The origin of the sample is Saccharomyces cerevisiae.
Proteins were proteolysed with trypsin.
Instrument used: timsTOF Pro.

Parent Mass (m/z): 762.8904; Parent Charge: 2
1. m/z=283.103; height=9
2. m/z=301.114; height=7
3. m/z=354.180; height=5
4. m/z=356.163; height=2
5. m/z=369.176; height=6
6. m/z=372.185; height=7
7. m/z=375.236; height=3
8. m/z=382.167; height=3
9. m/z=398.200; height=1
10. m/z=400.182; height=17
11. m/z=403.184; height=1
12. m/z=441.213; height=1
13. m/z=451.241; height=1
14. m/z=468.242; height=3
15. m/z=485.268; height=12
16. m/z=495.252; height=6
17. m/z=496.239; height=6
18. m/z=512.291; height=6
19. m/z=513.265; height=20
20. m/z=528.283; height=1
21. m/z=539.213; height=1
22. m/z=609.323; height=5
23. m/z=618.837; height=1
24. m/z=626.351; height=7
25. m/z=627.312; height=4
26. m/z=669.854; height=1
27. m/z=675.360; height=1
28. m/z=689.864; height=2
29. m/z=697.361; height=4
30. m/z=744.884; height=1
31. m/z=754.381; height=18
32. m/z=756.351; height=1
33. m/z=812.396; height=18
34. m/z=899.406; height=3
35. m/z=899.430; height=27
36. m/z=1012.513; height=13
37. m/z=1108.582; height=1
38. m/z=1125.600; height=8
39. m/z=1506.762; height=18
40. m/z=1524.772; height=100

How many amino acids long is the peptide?
15 amino acid residues.

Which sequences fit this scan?
EGNVLISGGADHTVR
Confidence in the match: high

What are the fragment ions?
b(3)-18: 283.103
b(3): 301.114
a(4): 372.185
y(3): 375.236
b(4)-18: 382.167
b(4): 400.182
y(9)-18^2: 441.213
a(5): 485.268
b(5)-18: 495.252
b(5)-17: 496.239
y(4): 512.291
b(5): 513.265
b(6)-17: 609.323
b(6): 626.351
y(5): 627.312
y(13)^2: 669.854
y(14)-17^2: 689.864
precursor-17^2: 754.381
y(8): 812.396
y(9): 899.430
y(10): 1012.513
y(11)-17: 1108.582
y(11): 1125.600
precursor: 1524.772

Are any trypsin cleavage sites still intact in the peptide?
None present.